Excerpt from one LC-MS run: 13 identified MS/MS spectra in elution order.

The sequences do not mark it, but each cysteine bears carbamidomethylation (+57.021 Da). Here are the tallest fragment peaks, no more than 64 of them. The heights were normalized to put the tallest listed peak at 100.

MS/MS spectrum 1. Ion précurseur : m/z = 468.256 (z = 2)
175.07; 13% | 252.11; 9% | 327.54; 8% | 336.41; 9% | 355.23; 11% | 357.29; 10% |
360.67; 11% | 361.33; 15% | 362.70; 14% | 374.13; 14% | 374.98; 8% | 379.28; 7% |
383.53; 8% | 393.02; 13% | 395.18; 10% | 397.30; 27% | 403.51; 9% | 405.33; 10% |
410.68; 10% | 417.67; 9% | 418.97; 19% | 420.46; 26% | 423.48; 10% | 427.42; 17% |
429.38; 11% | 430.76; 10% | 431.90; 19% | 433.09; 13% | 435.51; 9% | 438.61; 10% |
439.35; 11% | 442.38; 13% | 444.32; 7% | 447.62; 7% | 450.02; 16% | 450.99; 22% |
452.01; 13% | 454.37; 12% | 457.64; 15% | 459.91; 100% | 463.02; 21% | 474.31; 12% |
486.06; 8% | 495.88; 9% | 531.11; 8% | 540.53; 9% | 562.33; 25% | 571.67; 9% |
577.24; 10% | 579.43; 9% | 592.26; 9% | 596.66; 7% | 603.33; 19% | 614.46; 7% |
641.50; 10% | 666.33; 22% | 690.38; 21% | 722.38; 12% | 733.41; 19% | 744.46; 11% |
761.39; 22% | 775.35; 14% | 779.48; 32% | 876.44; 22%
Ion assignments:
175.07 y(1)+
252.11 b(2)-H2O+ or y(4)++
374.13 y(3)+
405.33 a(3)+
562.33 b(4)+
666.33 y(5)+
690.38 b(5)+
761.39 b(6)+
779.48 y(6)+
Likeliest peptide: RLYEQAR, probability 0.99
Modifications: none | Molecular formula: C40H66N14O12 | Intensity explained: 18% | Backbone bonds with an ion: 5 of 6 | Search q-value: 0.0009 | Observed mass: 934.497 Da

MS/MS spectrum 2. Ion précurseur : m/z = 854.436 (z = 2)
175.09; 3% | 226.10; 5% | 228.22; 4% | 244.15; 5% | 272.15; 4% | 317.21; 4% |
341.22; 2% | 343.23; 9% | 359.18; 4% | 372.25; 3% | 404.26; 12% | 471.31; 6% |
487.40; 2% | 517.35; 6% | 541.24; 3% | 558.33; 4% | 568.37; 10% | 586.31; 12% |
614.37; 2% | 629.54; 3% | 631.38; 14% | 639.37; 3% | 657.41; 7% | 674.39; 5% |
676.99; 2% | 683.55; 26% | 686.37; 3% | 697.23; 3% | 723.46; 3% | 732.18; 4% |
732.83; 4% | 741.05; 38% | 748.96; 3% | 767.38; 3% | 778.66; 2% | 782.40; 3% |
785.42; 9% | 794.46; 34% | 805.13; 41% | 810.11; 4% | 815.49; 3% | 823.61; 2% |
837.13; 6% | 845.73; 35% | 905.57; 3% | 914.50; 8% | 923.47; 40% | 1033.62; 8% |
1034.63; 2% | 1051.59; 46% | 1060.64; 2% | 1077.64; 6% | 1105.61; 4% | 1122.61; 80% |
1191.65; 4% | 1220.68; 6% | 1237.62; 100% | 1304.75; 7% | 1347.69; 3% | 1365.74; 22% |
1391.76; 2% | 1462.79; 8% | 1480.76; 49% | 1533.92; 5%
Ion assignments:
175.09 y(1)+
317.21 y(3)+
343.23 b(3)+
404.26 y(4)+
471.31 b(4)+
517.35 y(5)+
558.33 a(5)+
568.37 b(5)-H2O+
586.31 b(5)+
614.37 y(6)-NH3+
629.54 a(6)+
631.38 y(6)+
639.37 b(6)-H2O+
657.41 b(6)+
683.55 y(12)++
741.05 y(13)++
785.42 b(7)+
794.46 y(7)+
805.13 y(14)++
845.73 prec-H2O++
905.57 y(8)-H2O+
914.50 b(8)+
923.47 y(8)+
1033.62 y(9)-H2O+
1051.59 y(9)+
1060.64 b(9)-NH3+
1077.64 b(9)+
1105.61 y(10)-NH3+
1122.61 y(10)+
1191.65 b(10)+
1220.68 y(11)-NH3+
1237.62 y(11)+
1304.75 b(11)+
1347.69 y(12)-H2O+
1365.74 y(12)+
1391.76 b(12)+
1462.79 b(13)+
1480.76 y(13)+
1533.92 b(14)+
Likeliest peptide: VKDKDAQEYNISAAR, probability 0.99
Modifications: none | Molecular formula: C72H118N22O26 | Intensity explained: 89% | Backbone bonds with an ion: 14 of 14 | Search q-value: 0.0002 | Observed mass: 1706.857 Da

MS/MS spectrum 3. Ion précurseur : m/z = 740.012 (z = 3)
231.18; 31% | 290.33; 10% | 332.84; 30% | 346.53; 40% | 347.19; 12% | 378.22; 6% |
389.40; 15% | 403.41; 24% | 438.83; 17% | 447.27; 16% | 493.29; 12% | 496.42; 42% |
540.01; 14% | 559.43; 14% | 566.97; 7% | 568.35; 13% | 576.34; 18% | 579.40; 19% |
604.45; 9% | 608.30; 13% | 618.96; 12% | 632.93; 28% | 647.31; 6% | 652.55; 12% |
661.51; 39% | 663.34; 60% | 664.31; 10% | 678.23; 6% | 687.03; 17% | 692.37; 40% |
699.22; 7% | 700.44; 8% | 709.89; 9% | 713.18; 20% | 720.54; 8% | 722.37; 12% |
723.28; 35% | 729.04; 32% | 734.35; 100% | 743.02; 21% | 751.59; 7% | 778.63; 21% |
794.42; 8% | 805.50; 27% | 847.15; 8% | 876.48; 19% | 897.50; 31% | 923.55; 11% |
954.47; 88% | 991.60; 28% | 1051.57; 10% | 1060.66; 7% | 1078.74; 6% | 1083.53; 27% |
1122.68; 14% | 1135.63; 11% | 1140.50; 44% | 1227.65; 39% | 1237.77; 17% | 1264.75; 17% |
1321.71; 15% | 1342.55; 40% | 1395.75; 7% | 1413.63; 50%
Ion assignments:
290.33 b(5)++
346.53 b(6)++
403.41 b(7)++
438.83 b(8)++
447.27 y(4)+
496.42 b(9)++
540.01 b(10)++
568.35 b(11)++
576.34 y(5)+
579.40 b(5)+
632.93 b(12)++
652.55 b(13)-H2O++ or b(19)-H2O+++
661.51 b(13)++
663.34 y(6)+
664.31 y(6)+ 13C
692.37 b(6)+
734.35 y(7)+
743.02 b(14)++
778.63 b(15)++
805.50 b(7)+
876.48 b(8)+
897.50 y(8)+
954.47 y(9)+
991.60 b(9)+
1060.66 b(10)-H2O+
1078.74 b(10)+
1083.53 y(10)+
1135.63 b(11)+
1140.50 y(11)+
1227.65 y(12)+
1264.75 b(12)+
1321.71 b(13)+
1342.55 y(13)+
1395.75 y(14)-H2O+
1413.63 y(14)+
Likeliest peptide: HRNGNIIADSGEGYASESNAR, probability 0.99
Modifications: none | Molecular formula: C89H140N32O35 | Intensity explained: 72% | Backbone bonds with an ion: 13 of 20 | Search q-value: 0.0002 | Observed mass: 2217.014 Da

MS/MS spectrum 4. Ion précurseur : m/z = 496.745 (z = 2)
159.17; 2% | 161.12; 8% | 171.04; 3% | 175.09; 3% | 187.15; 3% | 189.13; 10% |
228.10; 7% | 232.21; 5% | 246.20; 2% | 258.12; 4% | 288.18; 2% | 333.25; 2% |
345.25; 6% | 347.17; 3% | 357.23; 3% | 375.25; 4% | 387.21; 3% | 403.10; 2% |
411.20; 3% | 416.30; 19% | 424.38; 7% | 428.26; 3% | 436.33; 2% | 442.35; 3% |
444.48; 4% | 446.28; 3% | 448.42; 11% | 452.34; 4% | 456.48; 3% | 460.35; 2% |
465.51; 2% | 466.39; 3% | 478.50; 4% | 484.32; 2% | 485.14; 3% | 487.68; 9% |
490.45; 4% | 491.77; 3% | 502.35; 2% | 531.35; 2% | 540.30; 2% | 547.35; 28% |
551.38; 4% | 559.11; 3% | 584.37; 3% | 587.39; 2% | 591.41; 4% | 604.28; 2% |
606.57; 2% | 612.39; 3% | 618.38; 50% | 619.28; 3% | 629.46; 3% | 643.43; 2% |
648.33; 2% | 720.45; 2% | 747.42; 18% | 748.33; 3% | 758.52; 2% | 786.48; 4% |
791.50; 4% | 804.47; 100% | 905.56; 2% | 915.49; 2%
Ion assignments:
161.12 a(2)+
171.04 b(2)-H2O+
175.09 y(1)+
189.13 b(2)+
228.10 b(3)-H2O+
232.21 y(2)+
246.20 b(3)+
345.25 y(3)+
347.17 a(4)+
357.23 b(4)-H2O+
375.25 b(4)+
416.30 y(4)+
428.26 b(5)-H2O+
446.28 b(5)+
487.68 prec-H2O++
547.35 y(5)+
618.38 y(6)+
619.28 y(6)+ 13C
648.33 b(7)+
747.42 y(7)+
748.33 y(7)+ 13C
786.48 y(8)-H2O+
804.47 y(8)+
905.56 y(9)+
Likeliest peptide: STGEAMAIGR, probability 0.99
Modifications: none | Molecular formula: C39H69N13O15S | Intensity explained: 71% | Backbone bonds with an ion: 9 of 9 | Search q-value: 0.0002 | Observed mass: 991.475 Da

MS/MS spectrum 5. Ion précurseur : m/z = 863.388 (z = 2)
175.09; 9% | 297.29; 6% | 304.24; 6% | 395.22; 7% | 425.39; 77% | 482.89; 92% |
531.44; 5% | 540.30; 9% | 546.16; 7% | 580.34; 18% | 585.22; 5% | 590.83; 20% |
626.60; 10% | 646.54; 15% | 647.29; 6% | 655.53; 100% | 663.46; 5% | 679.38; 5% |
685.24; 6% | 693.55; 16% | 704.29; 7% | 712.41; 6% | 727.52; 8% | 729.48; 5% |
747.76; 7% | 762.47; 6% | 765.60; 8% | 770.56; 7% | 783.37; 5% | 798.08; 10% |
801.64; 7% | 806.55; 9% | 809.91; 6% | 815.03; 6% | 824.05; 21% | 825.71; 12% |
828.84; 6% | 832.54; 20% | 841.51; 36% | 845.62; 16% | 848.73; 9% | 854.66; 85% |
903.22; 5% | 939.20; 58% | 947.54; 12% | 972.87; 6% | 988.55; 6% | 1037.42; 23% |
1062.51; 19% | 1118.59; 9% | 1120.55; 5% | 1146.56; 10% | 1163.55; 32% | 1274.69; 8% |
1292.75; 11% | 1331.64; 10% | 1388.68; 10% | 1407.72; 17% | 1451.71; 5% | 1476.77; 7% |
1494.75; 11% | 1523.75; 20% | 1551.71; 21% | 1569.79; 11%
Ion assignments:
175.09 y(1)+
395.22 y(3)+
425.39 y(7)++
482.89 y(8)++
531.44 y(9)-H2O++
540.30 y(9)++
546.16 b(5)+
580.34 y(5)+
590.83 y(10)++
646.54 y(11)-H2O++
647.29 b(6)+
655.53 y(11)++
693.55 y(6)+
762.47 b(7)+
798.08 y(14)-H2O++
832.54 y(7)-NH3+
854.66 prec-H2O++
947.54 y(8)-NH3+
1062.51 y(9)-NH3+
1118.59 a(10)+
1146.56 b(10)+
1163.55 y(10)-NH3+
1292.75 y(11)-NH3+
1331.64 b(12)+
1388.68 b(13)+
1407.72 y(12)-NH3+
1494.75 y(13)-NH3+
1523.75 a(14)+
1551.71 b(14)+
Likeliest peptide: [Acetyl]-ATSDETDDRIGQGYR, probability 0.99
Modifications: acetylation on the N-terminus | Molecular formula: C69H108N22O30 | Intensity explained: 66% | Backbone bonds with an ion: 10 of 14 | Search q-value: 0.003 | Observed mass: 1724.761 Da

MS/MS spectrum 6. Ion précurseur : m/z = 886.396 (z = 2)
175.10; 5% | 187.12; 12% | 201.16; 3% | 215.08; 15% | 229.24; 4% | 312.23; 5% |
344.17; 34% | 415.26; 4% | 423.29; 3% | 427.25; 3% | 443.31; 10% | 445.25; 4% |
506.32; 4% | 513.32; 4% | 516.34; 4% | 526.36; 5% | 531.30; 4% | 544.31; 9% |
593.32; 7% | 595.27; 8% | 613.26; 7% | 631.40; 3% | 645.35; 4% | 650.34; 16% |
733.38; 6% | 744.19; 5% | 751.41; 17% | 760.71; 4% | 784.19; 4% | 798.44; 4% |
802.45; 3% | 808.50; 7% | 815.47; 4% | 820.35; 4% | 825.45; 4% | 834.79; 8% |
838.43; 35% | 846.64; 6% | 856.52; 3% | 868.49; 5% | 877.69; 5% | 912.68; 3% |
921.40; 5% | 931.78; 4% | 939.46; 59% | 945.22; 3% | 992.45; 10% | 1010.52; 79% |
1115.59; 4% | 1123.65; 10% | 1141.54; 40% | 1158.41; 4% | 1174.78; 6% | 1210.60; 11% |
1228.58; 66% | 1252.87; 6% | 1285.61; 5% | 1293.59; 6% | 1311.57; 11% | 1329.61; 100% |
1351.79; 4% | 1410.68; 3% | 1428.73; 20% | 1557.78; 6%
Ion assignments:
175.10 y(1)+
187.12 a(2)+
215.08 b(2)+
344.17 b(3)+
415.26 a(4)+
443.31 b(4)+
506.32 y(4)+
516.34 a(5)+
526.36 b(5)-H2O+
544.31 b(5)+
593.32 y(5)+
613.26 b(6)-H2O+
631.40 b(6)+
650.34 y(6)+
733.38 y(7)-H2O+
751.41 y(7)+
815.47 b(8)-H2O+
838.43 y(8)+
921.40 y(9)-H2O+
939.46 y(9)+
992.45 y(10)-H2O+
1010.52 y(10)+
1123.65 y(11)-H2O+
1141.54 y(11)+
1210.60 y(12)-H2O+
1228.58 y(12)+
1311.57 y(13)-H2O+
1329.61 y(13)+
1410.68 y(14)-H2O+
1428.73 y(14)+
1557.78 y(15)+
Likeliest peptide: DVEVTSMATSTGSMAER, probability 0.99
Modifications: none | Molecular formula: C69H118N20O30S2 | Intensity explained: 80% | Backbone bonds with an ion: 13 of 16 | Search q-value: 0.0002 | Observed mass: 1770.777 Da

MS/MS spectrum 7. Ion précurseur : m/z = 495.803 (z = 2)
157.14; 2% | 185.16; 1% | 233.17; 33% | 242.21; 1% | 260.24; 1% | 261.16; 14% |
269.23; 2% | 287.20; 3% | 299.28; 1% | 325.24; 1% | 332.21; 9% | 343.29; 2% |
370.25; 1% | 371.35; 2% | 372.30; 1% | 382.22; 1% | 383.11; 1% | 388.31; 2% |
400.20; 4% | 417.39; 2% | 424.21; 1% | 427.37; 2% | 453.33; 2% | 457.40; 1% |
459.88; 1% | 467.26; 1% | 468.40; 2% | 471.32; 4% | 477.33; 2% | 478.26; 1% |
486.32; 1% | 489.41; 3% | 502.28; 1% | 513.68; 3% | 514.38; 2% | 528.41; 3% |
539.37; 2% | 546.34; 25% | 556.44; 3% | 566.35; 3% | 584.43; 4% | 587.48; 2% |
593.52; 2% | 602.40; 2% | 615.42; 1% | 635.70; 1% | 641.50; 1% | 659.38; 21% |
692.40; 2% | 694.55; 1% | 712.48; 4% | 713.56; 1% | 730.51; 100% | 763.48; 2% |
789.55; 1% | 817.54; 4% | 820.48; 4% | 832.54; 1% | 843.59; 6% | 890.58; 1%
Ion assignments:
233.17 a(2)+
261.16 y(2)+ or b(2)+
332.21 b(3)+
528.41 y(5)-H2O+
546.34 y(5)+
659.38 y(6)+
730.51 y(7)+
Likeliest peptide: IFAIATINK, probability 0.85
Modifications: none | Molecular formula: C47H79N11O12 | Intensity explained: 66% | Backbone bonds with an ion: 3 of 8 | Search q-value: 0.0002 | Observed mass: 989.591 Da

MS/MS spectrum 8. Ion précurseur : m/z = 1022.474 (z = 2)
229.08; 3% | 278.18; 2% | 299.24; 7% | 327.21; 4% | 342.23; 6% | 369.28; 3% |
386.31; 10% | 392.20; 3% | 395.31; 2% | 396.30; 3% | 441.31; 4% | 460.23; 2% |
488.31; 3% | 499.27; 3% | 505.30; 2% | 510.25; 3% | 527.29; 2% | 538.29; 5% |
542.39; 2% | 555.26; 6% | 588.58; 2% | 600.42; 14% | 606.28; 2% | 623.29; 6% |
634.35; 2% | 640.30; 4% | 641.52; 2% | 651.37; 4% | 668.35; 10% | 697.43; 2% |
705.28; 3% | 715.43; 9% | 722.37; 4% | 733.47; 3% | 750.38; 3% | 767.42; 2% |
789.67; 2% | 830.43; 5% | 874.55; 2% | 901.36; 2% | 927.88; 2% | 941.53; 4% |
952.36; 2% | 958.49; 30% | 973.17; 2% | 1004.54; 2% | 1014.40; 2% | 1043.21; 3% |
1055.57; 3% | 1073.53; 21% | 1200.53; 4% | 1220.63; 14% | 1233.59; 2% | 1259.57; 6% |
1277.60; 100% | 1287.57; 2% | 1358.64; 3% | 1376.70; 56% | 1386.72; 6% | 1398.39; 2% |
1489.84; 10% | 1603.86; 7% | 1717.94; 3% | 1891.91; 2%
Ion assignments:
299.24 a(2)+
327.21 b(2)+
369.28 y(3)-NH3+
386.31 y(3)+
441.31 b(3)+
499.27 y(4)+
527.29 a(4)+
538.29 b(4)-NH3+
555.26 b(4)+
600.42 y(5)+
640.30 a(5)+
651.37 b(5)-NH3+
668.35 b(5)+
697.43 y(6)-H2O+
715.43 y(6)+
750.38 b(6)-NH3+
767.42 b(6)+
830.43 y(7)+
901.36 y(8)+
941.53 y(9)-NH3+
958.49 y(9)+
1055.57 y(10)-H2O+
1073.53 y(10)+
1220.63 y(11)+
1259.57 y(12)-H2O+
1277.60 y(12)+
1358.64 y(13)-H2O+
1376.70 y(13)+
1489.84 y(14)+
1603.86 y(15)+
1717.94 y(16)+
Likeliest peptide: YYNNLVGFDGADDTLPNR, probability 0.99
Modifications: none | Molecular formula: C90H130N24O31 | Intensity explained: 80% | Backbone bonds with an ion: 14 of 17 | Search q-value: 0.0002 | Observed mass: 2042.933 Da

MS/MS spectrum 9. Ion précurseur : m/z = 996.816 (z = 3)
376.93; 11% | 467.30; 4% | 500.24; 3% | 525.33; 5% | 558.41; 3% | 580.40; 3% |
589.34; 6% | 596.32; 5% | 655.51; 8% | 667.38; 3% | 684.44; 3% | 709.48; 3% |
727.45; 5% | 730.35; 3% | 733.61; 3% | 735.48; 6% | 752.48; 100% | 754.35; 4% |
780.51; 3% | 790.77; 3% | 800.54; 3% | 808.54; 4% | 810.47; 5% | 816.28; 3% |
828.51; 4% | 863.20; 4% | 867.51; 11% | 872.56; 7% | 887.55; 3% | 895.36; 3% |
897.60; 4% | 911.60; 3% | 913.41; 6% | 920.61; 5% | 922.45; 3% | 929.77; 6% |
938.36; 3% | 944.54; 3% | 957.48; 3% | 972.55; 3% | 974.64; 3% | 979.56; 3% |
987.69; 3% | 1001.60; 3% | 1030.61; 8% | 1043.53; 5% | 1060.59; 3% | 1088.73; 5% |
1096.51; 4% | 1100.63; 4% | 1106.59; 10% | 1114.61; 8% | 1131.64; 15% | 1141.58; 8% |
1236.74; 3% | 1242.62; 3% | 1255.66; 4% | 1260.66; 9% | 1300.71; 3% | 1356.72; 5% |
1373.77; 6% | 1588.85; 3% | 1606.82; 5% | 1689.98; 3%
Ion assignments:
376.93 y(8)++
525.33 b(5)-NH3+
558.41 y(6)+
596.32 b(6)-NH3+
655.51 y(7)+
667.38 b(7)-NH3+
684.44 b(7)+
735.48 y(8)-NH3+
752.48 y(8)+
780.51 b(8)-H2O+
808.54 b(17)++
867.51 y(9)+
913.41 b(9)+
1030.61 y(10)+
1043.53 b(10)-NH3+
1060.59 b(10)+
1131.64 y(11)+
1242.62 y(12)-H2O+
1260.66 y(12)+
1356.72 y(13)-NH3+
1373.77 y(13)+
1588.85 y(16)+
1689.98 y(17)+
Likeliest peptide: INAENAANDFAPATGGTLETYDPPGGIGVR, probability 0.90
Modifications: none | Molecular formula: C129H198N36O46 | Intensity explained: 57% | Backbone bonds with an ion: 13 of 29 | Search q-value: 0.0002 | Observed mass: 2987.426 Da

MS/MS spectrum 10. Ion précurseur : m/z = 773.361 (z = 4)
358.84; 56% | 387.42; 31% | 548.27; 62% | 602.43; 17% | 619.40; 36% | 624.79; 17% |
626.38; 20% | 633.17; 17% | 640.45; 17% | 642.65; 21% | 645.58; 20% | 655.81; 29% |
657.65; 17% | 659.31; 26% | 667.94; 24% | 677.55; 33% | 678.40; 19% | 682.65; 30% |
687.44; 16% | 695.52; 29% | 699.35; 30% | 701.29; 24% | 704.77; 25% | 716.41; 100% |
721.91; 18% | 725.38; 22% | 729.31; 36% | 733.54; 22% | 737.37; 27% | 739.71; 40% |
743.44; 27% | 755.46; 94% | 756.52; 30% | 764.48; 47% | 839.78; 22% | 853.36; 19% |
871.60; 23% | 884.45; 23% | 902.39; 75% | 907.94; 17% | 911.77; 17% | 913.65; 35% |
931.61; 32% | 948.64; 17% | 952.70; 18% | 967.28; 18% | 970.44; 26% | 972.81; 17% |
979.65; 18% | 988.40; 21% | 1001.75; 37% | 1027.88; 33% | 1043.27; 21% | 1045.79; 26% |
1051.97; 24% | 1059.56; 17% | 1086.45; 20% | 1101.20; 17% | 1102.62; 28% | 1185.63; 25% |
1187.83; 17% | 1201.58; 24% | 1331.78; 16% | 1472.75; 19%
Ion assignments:
358.84 y(7)++
387.42 y(8)++
548.27 y(5)+
619.40 y(6)+
699.35 b(8)-H2O+ or y(7)-NH3+
716.41 y(7)+
884.45 y(9)-H2O+
902.39 y(9)+
970.44 b(11)-H2O+
979.65 b(20)-H2O++
988.40 b(11)+ or b(20)++
1001.75 y(19)++ or y(10)+
1045.79 b(21)++
1051.97 y(20)++
1185.63 y(12)-NH3+
1187.83 y(23)++
Likeliest peptide: GTTAGDDVATVTASFEHDLSNVEGPAGTTNR, probability 0.90
Modifications: none | Molecular formula: C127H200N38O52 | Intensity explained: 34% | Backbone bonds with an ion: 8 of 30 | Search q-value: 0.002 | Observed mass: 3089.415 Da

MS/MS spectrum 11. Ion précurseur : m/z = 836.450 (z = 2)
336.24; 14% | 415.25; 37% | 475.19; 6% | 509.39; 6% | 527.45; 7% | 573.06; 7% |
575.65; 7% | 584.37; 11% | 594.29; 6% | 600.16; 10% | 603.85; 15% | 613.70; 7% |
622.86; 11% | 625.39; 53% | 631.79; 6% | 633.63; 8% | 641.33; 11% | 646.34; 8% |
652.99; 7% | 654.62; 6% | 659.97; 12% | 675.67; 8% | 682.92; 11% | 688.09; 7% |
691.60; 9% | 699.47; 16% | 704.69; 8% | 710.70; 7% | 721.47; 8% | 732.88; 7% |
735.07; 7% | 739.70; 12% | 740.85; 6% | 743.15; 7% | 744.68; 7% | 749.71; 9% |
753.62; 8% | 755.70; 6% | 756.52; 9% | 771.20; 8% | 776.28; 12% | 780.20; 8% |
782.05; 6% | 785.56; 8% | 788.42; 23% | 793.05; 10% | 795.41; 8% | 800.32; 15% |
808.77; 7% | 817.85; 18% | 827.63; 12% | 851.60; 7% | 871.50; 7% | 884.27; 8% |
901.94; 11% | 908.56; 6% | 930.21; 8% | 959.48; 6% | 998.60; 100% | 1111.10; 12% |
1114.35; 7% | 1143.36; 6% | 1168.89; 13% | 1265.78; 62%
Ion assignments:
336.24 b(3)+
415.25 y(5)+
625.39 y(7)+
646.34 a(7)+
788.42 y(8)+
827.63 prec-H2O++
998.60 y(10)+
1168.89 y(12)+
1265.78 y(13)+
Likeliest peptide: GMFAPGLPLYPLPGGGK, probability 0.99
Modifications: none | Molecular formula: C80H122N18O19S | Intensity explained: 41% | Backbone bonds with an ion: 7 of 16 | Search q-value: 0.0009 | Observed mass: 1670.885 Da

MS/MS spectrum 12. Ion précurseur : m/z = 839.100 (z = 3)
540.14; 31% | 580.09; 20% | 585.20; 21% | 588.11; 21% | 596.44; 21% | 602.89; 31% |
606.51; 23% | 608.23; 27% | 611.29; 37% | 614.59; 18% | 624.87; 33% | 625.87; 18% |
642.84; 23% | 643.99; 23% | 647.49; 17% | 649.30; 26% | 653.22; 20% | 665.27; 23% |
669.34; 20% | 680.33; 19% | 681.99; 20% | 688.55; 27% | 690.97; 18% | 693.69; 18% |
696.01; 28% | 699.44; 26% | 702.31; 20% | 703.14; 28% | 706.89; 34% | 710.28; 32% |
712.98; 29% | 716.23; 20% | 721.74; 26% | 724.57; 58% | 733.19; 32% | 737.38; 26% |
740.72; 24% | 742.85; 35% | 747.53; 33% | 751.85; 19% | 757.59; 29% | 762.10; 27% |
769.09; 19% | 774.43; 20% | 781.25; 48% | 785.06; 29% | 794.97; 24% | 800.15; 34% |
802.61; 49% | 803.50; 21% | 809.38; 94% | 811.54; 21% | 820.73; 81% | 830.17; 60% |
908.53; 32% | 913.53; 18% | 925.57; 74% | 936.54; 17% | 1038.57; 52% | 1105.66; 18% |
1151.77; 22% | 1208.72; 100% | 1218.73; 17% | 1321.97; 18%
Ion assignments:
540.14 y(4)+
611.29 y(5)+
724.57 y(6)+
811.54 y(7)+
908.53 y(17)++
925.57 y(8)+
1038.57 y(9)+
1151.77 y(10)+
1208.72 y(11)+ or y(22)++
1321.97 y(12)+
Likeliest peptide: VCPIETPEGPNIGLINSLATYTR, probability 0.99
Modifications: only the fixed ones | Molecular formula: C110H179N29O36S | Intensity explained: 23% | Backbone bonds with an ion: 9 of 22 | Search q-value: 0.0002 | Observed mass: 2514.278 Da

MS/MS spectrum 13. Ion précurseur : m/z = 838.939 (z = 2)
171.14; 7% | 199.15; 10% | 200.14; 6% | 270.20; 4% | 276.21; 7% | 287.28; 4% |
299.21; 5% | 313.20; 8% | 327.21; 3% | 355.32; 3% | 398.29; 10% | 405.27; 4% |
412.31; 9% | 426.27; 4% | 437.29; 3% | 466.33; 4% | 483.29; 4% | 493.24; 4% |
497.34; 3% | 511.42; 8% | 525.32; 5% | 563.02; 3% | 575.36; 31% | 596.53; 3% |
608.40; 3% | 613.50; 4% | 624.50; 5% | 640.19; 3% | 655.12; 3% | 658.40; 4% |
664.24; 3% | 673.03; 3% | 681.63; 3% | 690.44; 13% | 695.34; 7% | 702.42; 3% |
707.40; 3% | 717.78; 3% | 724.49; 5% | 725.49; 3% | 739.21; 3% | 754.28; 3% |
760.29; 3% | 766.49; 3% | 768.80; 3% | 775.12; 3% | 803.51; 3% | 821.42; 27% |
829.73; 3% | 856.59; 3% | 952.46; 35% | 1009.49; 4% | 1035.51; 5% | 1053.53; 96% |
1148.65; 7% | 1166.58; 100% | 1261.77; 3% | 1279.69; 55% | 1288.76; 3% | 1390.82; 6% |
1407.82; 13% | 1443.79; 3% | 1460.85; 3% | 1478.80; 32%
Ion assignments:
171.14 a(2)+
199.15 b(2)+
270.20 b(3)+
276.21 y(2)+
398.29 b(4)+
405.27 y(3)+
483.29 a(5)+
511.42 b(5)+
575.36 y(5)+
596.53 a(6)+
624.50 b(6)+
690.44 y(6)+
707.40 b(7)-H2O+
725.49 b(7)+
803.51 y(7)-H2O+
821.42 y(7)+
856.59 b(8)+
952.46 y(8)+
1035.51 y(9)-H2O+
1053.53 y(9)+
1148.65 y(10)-H2O+
1166.58 y(10)+
1261.77 y(11)-H2O+
1279.69 y(11)+
1407.82 y(12)+
1460.85 y(13)-H2O+
1478.80 y(13)+
Likeliest peptide: VVAQLLTMMDGLETR, probability 0.99
Modifications: none | Molecular formula: C71H125N19O23S2 | Intensity explained: 78% | Backbone bonds with an ion: 11 of 14 | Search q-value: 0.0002 | Observed mass: 1675.863 Da

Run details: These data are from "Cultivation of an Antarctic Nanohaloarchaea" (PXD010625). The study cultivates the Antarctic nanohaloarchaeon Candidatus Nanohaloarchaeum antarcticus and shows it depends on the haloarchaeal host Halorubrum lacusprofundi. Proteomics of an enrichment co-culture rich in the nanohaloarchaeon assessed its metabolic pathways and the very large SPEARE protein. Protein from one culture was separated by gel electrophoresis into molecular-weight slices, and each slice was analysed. Recorded for this sample: run type: fraction series; organism: Candidatus Nanohaloarchaeum antarcticus with Halorubrum lacusprofundi (enrichment co-culture); material: cells (whole cell protein extract); extract: SDS-PAGE gel slice, in-gel trypsin digest; fraction: gel slice 95-175 kDa. Protease used: trypsin. Acquisition was done on Orbitrap Fusion Lumos. Fragment m/z values are accurate only to about 0.5.